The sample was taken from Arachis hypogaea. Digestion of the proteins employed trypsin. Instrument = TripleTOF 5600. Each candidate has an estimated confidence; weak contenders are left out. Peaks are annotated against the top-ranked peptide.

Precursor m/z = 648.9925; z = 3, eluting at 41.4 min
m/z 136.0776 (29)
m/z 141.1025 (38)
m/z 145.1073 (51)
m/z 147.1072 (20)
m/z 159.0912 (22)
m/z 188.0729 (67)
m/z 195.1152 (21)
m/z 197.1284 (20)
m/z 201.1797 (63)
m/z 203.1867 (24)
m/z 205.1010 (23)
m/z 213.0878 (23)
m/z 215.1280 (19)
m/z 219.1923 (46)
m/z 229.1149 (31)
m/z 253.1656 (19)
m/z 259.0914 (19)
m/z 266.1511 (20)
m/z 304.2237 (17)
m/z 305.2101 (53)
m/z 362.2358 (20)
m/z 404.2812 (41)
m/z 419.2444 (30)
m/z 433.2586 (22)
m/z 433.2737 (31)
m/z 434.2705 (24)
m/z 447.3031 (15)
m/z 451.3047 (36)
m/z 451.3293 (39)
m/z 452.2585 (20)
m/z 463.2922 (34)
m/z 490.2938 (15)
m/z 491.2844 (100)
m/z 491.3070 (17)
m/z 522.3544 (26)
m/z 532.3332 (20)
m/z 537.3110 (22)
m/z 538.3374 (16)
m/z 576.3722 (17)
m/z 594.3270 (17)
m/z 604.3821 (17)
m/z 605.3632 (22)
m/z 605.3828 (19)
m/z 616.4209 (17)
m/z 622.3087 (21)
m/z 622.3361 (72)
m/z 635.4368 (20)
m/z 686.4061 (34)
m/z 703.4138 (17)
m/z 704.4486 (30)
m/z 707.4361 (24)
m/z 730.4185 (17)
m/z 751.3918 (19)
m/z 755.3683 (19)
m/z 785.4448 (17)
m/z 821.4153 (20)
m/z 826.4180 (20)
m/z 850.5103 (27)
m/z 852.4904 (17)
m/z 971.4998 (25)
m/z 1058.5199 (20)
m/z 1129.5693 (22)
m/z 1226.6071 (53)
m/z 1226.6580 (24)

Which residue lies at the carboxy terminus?
Tryptophan, symbol W.

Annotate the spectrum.
y1 = 205.1010, y6 = 785.4448, y8 = 971.4998, y9 = 1058.5199, y10 = 1129.5693, y11 = 1226.6071, b1 = 491.2844, b2 = 622.3361, b12(2+) = 821.4153, a1 = 463.2922, a2 = 594.3270, internal PPA = 266.1511, imm W = 159.0912

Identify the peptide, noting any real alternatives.
(+304.21)-WMPPASGELRPDVW
Est. probability: 0.99
Close rivals: none

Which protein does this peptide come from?
NADH dehydrogenase [ubiquinone] 1 alpha subcomplex subunit 13 (Ahy_B03g062092, A0A444ZT40), residues 130 to 143 (not unique: other genes encoding it, 1).